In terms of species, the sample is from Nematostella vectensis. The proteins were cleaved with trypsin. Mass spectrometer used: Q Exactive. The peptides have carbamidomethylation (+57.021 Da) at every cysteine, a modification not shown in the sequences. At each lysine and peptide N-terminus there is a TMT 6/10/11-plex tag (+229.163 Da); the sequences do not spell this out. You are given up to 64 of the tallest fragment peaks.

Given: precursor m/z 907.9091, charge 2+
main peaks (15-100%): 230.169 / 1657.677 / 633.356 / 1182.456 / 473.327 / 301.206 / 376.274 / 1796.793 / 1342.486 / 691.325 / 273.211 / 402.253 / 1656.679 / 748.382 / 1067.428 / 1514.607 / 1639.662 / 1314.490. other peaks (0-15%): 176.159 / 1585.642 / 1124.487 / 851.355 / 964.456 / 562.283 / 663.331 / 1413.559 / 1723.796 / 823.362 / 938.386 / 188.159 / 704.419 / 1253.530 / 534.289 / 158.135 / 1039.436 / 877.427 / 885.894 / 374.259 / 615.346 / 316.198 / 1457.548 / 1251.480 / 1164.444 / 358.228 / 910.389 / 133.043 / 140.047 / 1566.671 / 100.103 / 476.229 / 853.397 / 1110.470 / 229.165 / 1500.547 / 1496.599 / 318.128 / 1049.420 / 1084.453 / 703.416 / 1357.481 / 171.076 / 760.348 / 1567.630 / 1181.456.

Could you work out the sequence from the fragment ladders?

The neutral mass is 1813.804 Da for the 2+ precursor at m/z 907.9091.

y series | from C-terminus | start H2O + H+ (19.018):
y1 376.274: +357.256 = K(+229.16)
y2 473.327: +97.053 = P
y3 633.356: +160.029 = C(+57.02)
y4 748.382: +115.026 = D
y5 877.427: +129.045 = E
y6 964.456: +87.029 = S
y7 1124.487: +160.031 = C(+57.02)
y8 1253.530: +129.043 = E
y9 1413.559: +160.029 = C(+57.02)
y10 1514.607: +101.048 = T
What remains between the final y ion and the whole peptide (MH+)? 300.20 = A with the terminal +229.16

We read the b series from the N-terminus, starting from a proton (1.007):
b1 301.206: +300.199 = A with the terminal +229.16
b2 402.253: +101.047 = T
b3 562.283: +160.030 = C(+57.02)
b4 691.325: +129.042 = E
b5 851.355: +160.030 = C(+57.02)
b6 938.386: +87.031 = S
b7 1067.428: +129.042 = E
b8 1182.456: +115.028 = D
b9 1342.486: +160.030 = C(+57.02)
What remains between the final b ion and the whole peptide (MH+, less water)? 454.31 = perhaps K(+229.16) + P (order unknown)

So the match is ATCECSEDCPK, and its mass works out to 1813.805 Da.

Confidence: 99%
Fragment assignments:
376.274  y1
473.327  y2
633.356  y3
748.382  y4
877.427  y5
964.456  y6
1124.487  y7
1253.530  y8
1413.559  y9
1514.607  y10
301.206  b1
402.253  b2
562.283  b3
691.325  b4
851.355  b5
938.386  b6
1067.428  b7
1182.456  b8
1342.486  b9
615.346  y3-H2O
1496.599  y10-H2O
1049.420  b7-H2O
1164.444  b8-H2O
273.211  a1
374.259  a2
534.289  a3
663.331  a4
823.362  a5
910.389  a6
1039.436  a7
1314.490  a9
133.043  immonium C(cam)
230.169  cleaved tag